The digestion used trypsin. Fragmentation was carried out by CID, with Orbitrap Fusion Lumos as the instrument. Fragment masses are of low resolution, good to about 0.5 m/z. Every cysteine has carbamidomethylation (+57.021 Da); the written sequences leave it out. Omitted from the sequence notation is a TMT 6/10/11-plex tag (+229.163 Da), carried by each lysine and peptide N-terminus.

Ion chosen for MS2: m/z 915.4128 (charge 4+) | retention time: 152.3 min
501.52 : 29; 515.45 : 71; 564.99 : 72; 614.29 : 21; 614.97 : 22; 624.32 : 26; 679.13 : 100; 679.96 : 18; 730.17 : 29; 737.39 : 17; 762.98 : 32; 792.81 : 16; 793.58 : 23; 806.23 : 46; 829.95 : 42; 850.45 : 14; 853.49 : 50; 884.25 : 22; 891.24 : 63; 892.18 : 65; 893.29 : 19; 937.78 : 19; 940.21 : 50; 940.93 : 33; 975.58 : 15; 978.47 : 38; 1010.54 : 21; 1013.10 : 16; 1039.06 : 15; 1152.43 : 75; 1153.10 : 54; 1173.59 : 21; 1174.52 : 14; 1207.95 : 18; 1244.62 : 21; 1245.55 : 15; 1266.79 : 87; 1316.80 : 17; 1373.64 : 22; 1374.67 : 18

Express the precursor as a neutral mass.
The neutral mass is 3657.622 Da, from (m/z − 1.00728) × 4.

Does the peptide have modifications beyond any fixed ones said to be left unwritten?
Modifications to report: none.

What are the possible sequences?
DCNCLHVVEPMPVPGHDVEAYCLLCECR
Estimated confidence: almost certain, 99%

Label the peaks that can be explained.
515.45 = b6++, 564.99 = b7++, 614.29 = b8++, 624.32 = y4, 679.13 = b9++, 737.39 = y5, 762.98 = b18+++, 792.81 = b11++, 850.45 = y6, 891.24 = b13++ or y14++, 940.21 = y15++, 1010.54 = y7, 1152.43 = y19++, 1173.59 = y8, 1174.52 = y8 M+1, 1244.62 = y9, 1245.55 = y9 M+1, 1373.64 = y10, 1374.67 = y10 M+1

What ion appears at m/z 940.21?
The identity of the m/z 940.21 peak is y15++: the last 15 residues (PGHDVEAYCLLCECR), charge 2+.

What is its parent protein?
Proton-transporting V-type ATPase complex assembly regulator TMEM9 (TMEM9, Q9P0T7), residues 52 to 79.

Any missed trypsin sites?
It has none.